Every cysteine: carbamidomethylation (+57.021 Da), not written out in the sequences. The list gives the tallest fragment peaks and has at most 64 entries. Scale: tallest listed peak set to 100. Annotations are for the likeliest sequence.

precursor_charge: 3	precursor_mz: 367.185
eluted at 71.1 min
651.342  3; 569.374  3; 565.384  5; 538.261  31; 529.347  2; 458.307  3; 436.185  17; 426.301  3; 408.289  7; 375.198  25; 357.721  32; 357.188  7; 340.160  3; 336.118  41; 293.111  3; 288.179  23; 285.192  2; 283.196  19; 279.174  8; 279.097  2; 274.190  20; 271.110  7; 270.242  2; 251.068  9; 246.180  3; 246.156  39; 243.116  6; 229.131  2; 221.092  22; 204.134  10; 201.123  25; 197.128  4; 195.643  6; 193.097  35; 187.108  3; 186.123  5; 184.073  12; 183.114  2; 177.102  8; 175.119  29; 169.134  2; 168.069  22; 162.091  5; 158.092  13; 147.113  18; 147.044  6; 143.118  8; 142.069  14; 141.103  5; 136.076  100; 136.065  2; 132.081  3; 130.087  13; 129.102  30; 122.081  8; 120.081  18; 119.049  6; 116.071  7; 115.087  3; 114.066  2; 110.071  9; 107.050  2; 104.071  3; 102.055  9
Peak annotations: immonium E 102.055, immonium Y 136.076, y1-NH3 158.092, y1 175.119, a2 193.097, b2 221.092, y2-NH3 229.131, y2 246.156, internal YD 279.097, internal YE 293.111, b3 336.118, y3-H2O 357.188, y3 375.198, y4 538.261, y5 651.342
Possible identities:
1. GYDIIYEAR	0.99
PTMs: none
Formula: C50H74N12O16
Theoretical neutral mass: 1098.5346 Da
Protein: Uncharacterized protein (D9Q98_010584, A0A9D4TQP5)
Taxon: Chlorella vulgaris
Observed mass: 1098.533 Da
Order taken from the database: G1-Y2

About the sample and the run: Organism: Chlorella vulgaris. The proteins had been digested by trypsin. MS2 spectra: HCD, acquired on Q Exactive.